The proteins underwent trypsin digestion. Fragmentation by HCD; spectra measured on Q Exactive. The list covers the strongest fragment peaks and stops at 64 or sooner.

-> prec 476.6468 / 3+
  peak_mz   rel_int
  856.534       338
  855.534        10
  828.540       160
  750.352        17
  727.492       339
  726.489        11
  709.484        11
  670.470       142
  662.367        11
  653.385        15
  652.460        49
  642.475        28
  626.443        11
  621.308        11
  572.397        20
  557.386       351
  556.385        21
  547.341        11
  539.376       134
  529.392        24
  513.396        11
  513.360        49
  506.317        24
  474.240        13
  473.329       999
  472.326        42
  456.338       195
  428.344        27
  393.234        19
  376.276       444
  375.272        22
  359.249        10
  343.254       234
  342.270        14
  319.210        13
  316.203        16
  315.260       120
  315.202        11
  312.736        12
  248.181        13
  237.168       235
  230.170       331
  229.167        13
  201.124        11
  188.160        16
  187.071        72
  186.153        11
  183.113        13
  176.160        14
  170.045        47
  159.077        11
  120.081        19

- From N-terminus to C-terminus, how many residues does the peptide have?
  A total of 9 residues.

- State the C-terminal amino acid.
  Lysine, K.

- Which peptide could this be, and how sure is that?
  (tmt)-ILTLGEVPK(tmt) (prob. 0.99)

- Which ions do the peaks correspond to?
  internal-GE-28 159.077, internal-GE 187.071, intact tag 230.170, y2(2+) 237.168, a1 315.260, b1 343.254, y1-17 359.249, y1 376.276, a2 428.344, b2 456.338, y2 473.329, a3 529.392, b3-18 539.376, b3 557.386, y3 572.397, a4 642.475, b4-18 652.460, b4 670.470, b5-18 709.484, b5 727.492, a6 828.540, b6 856.534

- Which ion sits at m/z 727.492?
  You are looking at b5 at m/z 727.492, which corresponds to the first 5 residues (ILTLG), charge 1+.